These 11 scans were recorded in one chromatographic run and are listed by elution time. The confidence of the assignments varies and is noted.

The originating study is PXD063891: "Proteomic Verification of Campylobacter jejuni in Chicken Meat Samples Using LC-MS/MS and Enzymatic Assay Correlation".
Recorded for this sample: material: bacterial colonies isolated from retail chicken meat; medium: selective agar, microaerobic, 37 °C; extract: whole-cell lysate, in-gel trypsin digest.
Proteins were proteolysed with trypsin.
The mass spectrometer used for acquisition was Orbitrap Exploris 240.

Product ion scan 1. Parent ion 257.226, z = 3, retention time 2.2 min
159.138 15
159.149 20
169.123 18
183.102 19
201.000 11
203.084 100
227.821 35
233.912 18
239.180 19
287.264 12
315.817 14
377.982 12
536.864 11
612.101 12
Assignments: no ion series assigned
Leading candidate: no peptide assigned

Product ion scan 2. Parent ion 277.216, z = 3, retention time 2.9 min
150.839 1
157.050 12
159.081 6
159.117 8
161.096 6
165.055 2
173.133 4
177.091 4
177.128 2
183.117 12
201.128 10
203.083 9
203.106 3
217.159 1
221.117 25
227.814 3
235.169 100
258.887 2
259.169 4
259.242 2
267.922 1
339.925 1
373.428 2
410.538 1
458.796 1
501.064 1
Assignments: no ion series assigned
Leading candidate: not identified

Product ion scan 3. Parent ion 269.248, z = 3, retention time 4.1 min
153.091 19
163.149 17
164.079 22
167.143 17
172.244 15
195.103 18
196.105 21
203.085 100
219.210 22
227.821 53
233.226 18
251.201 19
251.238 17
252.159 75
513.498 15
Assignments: no ion series assigned
Leading candidate: no peptide assigned

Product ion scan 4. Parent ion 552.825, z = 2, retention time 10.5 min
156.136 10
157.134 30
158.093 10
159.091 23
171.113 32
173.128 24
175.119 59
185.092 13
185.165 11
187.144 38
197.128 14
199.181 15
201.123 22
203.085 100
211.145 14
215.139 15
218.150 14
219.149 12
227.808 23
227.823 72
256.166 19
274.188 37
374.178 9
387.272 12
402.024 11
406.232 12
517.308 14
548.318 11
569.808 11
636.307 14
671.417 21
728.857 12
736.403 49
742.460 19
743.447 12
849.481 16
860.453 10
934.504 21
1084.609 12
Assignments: y2+ +AK 218.150 | y7+ 736.403 | y8+ +L 849.481 | y10++ +AL 517.308 | b3+ +AAL 256.166 | y2-NH3+ 201.123
Leading candidate: AALLGANYIAK
Estimated confidence: moderate

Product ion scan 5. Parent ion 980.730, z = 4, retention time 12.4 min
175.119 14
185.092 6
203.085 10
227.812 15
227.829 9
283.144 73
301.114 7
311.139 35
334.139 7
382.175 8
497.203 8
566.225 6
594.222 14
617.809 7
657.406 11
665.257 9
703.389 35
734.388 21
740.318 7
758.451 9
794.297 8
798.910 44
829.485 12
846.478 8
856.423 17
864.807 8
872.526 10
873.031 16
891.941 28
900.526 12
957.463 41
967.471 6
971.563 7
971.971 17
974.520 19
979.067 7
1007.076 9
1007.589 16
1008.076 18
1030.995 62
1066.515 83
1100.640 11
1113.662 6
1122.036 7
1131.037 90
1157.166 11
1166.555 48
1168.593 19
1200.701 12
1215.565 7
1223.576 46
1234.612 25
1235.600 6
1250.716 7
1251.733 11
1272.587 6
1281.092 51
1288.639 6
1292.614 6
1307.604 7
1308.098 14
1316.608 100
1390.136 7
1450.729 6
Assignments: no ion series assigned
Leading candidate: no confident match

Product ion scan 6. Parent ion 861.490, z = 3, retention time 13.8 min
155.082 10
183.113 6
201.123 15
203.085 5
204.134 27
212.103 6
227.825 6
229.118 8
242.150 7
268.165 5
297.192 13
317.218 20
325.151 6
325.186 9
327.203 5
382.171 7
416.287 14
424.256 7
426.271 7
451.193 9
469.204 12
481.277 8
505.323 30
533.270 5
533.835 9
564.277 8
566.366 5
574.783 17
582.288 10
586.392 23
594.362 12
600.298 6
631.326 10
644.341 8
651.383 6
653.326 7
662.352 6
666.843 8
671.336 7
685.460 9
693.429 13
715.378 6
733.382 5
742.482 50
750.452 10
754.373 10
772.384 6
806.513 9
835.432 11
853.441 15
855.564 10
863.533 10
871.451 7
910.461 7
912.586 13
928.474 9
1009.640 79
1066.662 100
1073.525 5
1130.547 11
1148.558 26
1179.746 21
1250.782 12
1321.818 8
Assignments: y11++ 631.326 | b12+ 1321.818
Leading candidate: VLGVIDLRDIVKPGMADRFAQLR
Estimated confidence: weak

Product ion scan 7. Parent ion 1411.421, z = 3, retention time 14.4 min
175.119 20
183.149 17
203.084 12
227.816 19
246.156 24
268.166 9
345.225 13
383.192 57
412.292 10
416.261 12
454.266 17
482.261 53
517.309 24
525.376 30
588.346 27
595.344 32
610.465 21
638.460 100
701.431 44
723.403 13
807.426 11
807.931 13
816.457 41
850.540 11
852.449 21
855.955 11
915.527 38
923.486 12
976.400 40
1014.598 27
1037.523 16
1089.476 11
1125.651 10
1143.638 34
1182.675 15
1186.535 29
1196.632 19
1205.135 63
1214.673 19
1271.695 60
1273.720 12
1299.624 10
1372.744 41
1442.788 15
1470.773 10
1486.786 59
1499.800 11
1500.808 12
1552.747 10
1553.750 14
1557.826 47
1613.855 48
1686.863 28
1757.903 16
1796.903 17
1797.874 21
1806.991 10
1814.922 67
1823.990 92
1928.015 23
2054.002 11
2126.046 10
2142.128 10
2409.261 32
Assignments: no ion series assigned
Leading candidate: no reliable match

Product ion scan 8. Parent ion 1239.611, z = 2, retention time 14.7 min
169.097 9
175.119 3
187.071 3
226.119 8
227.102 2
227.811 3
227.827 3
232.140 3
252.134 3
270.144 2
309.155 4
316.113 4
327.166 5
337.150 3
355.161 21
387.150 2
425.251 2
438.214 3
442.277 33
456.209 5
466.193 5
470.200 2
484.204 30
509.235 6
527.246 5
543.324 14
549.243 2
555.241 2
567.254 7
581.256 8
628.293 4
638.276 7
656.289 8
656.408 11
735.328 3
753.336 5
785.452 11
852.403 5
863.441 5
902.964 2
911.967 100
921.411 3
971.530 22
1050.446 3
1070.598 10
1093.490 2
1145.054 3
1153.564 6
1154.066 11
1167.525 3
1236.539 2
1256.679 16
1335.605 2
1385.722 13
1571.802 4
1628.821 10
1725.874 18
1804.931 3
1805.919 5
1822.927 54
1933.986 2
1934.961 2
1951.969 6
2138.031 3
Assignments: no ion series assigned
Leading candidate: unidentified

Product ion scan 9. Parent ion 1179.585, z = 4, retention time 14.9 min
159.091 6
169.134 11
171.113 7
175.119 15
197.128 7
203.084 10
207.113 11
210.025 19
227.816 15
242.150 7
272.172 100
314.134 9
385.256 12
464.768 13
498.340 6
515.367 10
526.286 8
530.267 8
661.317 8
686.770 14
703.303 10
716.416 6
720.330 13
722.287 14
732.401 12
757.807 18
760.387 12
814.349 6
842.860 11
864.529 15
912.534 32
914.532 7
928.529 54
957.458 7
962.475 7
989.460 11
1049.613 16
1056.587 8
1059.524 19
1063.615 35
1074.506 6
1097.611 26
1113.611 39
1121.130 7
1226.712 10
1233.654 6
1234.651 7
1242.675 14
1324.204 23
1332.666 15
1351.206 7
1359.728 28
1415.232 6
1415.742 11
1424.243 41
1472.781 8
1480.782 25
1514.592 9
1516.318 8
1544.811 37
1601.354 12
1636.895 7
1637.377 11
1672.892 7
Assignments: no ion series assigned
Leading candidate: no confident match

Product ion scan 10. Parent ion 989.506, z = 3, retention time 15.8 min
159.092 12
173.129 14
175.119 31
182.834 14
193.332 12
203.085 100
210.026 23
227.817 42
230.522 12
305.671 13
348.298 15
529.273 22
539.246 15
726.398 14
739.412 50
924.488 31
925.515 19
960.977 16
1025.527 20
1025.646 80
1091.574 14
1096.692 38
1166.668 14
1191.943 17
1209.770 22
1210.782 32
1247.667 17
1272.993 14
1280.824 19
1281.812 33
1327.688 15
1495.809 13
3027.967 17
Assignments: no ion series assigned
Leading candidate: unassigned

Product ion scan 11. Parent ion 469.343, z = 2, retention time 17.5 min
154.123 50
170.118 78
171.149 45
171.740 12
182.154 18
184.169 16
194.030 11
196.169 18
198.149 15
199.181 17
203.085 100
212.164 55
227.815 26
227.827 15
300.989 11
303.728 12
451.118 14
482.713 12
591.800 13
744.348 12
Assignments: no ion series assigned
Leading candidate: no peptide assigned